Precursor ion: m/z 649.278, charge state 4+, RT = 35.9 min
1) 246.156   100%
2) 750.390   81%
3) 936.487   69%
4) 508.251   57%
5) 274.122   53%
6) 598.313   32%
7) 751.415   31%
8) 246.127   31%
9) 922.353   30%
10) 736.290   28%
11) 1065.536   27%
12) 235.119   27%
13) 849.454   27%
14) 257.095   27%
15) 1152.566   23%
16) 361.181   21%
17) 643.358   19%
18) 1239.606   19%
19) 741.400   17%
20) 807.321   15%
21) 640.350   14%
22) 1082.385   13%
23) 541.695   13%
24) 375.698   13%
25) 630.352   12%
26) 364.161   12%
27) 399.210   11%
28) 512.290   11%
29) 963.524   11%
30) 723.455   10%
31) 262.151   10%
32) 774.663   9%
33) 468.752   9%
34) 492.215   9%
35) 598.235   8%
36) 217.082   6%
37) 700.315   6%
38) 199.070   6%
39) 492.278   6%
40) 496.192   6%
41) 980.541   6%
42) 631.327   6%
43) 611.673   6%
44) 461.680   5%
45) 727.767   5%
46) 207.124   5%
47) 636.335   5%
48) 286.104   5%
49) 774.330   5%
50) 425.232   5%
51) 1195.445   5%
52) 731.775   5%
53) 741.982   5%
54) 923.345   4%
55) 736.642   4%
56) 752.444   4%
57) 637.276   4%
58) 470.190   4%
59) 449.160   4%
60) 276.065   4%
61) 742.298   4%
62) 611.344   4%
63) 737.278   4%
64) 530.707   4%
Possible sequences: {"LC(+57.02)PHEQEDADC(+57.02)SSESVK(+114.04)FDAR": "confident"}
Chemical formula: C104H160N32O42S2
Explained intensity: 65%
Bonds covered: 14 of 20
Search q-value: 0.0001
Protein: Macrophage scavenger receptor types I and II (Msr1, P30204)
Residues: 11-31
Measured neutral mass: 2593.083 Da
Peak labels: int(SE-H2O) 199.070, int(PH-CO) 207.124, int(SE) 217.082, int(PH) 235.119, a2+ 246.127, y2+ 246.156, b2+ 274.122, int(DC(+57.02)) 276.065, y3+ 361.181, int(PHE) 364.161, y5++ 375.698, y6++ 425.232, y7++ 468.752, y4+ 508.251, b10++ 598.235, b5+ 637.276, y11++ 700.315, int(PHEQED) 736.290, y18+++ 741.982, y5+ 750.390, y19+++ 774.330, y19+++ isotope 774.663, b20+++ 807.321, y6+ 849.454, y7+ 936.487, y8+ 1065.536, y9+ 1152.566, y10+ 1239.606

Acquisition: Taxonomy: Mus musculus. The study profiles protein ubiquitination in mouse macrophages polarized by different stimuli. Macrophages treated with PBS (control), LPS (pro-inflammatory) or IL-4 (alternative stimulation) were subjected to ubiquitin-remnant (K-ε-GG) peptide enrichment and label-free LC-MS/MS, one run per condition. Sample details: material: macrophages; treatment: lipopolysaccharide; extract: K-ε-GG ubiquitin remnant peptide enrichment. The peptides result from digestion with trypsin. The instrument in this experiment was Q Exactive; ions were fragmented by HCD.